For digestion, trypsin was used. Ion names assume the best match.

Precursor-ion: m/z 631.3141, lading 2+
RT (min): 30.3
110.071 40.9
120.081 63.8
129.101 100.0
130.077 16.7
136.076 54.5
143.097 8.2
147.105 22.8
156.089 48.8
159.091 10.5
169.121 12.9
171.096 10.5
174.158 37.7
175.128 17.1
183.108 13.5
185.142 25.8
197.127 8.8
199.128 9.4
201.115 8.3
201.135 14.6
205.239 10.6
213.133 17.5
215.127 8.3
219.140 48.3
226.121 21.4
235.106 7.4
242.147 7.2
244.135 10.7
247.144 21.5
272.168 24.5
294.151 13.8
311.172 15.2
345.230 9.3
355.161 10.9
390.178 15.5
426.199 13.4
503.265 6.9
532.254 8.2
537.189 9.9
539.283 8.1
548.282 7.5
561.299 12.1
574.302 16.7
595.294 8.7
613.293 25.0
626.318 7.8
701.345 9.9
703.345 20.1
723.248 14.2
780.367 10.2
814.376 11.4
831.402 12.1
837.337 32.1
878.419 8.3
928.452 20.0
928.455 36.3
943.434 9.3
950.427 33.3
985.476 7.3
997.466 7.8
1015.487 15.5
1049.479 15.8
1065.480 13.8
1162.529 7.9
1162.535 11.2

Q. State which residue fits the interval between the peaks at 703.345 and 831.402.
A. Taking the difference yields 128.057, in agreement with glutamine (Q), residue mass 128.059.

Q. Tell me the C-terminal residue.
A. H, that is, histidine.

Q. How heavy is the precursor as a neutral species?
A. 1260.614 Da; that is (m/z − 1.00728) times 2.

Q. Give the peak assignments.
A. {"y3 +YAH": 390.178, "y4 +I": 503.265, "y5 +A": 574.302, "y6 +E": 703.345, "y7 +Q": 831.402, "y8 +P": 928.452, "y9 +S": 1015.487, "b2 +VF": 247.144, "y7-NH3": 814.376, "y9-H2O": 997.466, "PQE internal": 355.161, "PQEA internal": 426.199, "PQEAI internal": 539.283, "imm(H)": 110.071, "imm(F)": 120.081, "imm(Y)": 136.076}

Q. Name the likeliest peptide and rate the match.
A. VFSPQEAIYAH
Estimated probability: 0.99

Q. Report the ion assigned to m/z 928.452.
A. The peak at m/z 928.452 belongs to y8, i.e. the last 8 residues (PQEAIYAH), charge 1+.

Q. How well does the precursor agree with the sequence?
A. With a calculated m/z of 631.3142, the error comes to -0.2 ppm.